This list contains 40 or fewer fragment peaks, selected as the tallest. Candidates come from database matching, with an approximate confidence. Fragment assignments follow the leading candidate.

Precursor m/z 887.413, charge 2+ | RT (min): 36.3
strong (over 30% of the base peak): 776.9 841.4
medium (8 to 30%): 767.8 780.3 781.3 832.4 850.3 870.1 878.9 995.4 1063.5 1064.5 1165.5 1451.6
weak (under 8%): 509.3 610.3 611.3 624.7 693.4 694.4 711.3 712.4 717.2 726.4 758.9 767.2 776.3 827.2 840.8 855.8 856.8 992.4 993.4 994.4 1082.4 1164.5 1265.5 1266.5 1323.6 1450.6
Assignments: y5 (509.3), y6 +T (610.3), y7 +T (711.3), y10 +PDA (994.4), b6 (780.3), b8 +PD (992.4), b9 +A (1063.5), b10 +T (1164.5), b11 +T (1265.5), b13 +GQ (1450.6), y11-NH3 (1064.5), b6 13C (781.3)
Top candidate: [TMT6plex]-AGM[Oxidation]TSSPDATTGQTFG, 0.90
PTMs: a TMT 6/10/11-plex tag on the N-terminus and oxidation on M3; Bonds covered: 6 of 15; From protein: Zinc finger protein 148 (ZNF148, Q9UQR1); Protein positions: 779-794; Order not fixed by the main ion series: A1-S6, P7-D8, G12-Q13, T14-G16

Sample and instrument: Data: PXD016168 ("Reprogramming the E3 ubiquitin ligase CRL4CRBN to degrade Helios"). Derived from Homo sapiens. Sample conditions: run type: fraction series; strain: Jurkat; material: cells; health: T-cell acute lymphoblastic leukemia cell line; time: 4 hours; tmt channels: vehicle (DMSO) x3, ALV1 1 µM, ALV2 1 µM; fraction: 5. Peptides were generated by digestion with trypsin. For these measurements the instrument was Orbitrap Fusion Lumos and fragmentation was done by CID. Expect fragment mass errors of up to 0.5 m/z.